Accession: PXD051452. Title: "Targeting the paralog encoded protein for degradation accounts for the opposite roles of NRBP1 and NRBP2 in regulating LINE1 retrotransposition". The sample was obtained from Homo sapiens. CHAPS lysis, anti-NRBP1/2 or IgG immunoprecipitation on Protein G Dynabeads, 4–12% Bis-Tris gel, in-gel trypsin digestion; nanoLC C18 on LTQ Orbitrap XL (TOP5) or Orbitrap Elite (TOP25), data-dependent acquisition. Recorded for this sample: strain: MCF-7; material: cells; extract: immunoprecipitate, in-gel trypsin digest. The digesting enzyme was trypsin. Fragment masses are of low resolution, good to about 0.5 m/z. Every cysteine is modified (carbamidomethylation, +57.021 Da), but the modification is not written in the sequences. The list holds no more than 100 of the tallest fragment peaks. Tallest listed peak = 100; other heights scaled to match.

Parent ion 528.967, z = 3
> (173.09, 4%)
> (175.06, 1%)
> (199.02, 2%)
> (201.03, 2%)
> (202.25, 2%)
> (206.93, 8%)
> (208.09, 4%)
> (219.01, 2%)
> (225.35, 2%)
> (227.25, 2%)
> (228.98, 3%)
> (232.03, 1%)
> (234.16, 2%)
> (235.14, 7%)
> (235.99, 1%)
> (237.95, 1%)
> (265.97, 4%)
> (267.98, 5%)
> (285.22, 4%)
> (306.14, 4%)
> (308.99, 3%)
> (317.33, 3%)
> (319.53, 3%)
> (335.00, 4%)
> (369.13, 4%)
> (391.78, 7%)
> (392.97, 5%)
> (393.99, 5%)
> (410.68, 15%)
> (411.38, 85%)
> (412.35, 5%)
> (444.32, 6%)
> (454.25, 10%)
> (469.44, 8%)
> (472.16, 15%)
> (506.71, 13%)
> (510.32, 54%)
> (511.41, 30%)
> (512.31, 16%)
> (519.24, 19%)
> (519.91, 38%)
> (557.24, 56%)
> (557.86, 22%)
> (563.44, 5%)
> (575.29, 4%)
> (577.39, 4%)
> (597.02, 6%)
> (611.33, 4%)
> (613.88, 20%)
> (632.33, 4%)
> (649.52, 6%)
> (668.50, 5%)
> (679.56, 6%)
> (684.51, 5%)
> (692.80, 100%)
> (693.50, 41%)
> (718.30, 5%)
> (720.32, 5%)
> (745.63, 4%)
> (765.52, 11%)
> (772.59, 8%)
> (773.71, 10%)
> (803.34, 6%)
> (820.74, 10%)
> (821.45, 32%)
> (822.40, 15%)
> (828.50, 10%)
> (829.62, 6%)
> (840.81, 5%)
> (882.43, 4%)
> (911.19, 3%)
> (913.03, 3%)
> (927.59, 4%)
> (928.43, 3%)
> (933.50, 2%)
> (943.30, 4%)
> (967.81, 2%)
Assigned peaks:
173.09 → a2
201.03 → b2
369.13 → y3
391.78 → b8++
454.25 → b5-H2O
472.16 → b5
557.24 → y10++
613.88 → y11++
649.52 → y12++
668.50 → b7
692.80 → y13++
803.34 → y7
Best match: SISALPVNPHSIPPR
Confidence in the match: 0.99
Also possible: n/a
Elemental formula: C71H117N21O20; Monoisotopic mass: 1583.8784 Da; Explained intensity: 28%; Backbone bonds with an ion: 7 of 14; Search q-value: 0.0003; Protein match: Roquin-1 (RC3H1, Q5TC82); Organism: Homo sapiens; Order not fixed by the main ion series: S1-I2, P6-V7, P9-I12, P13-R15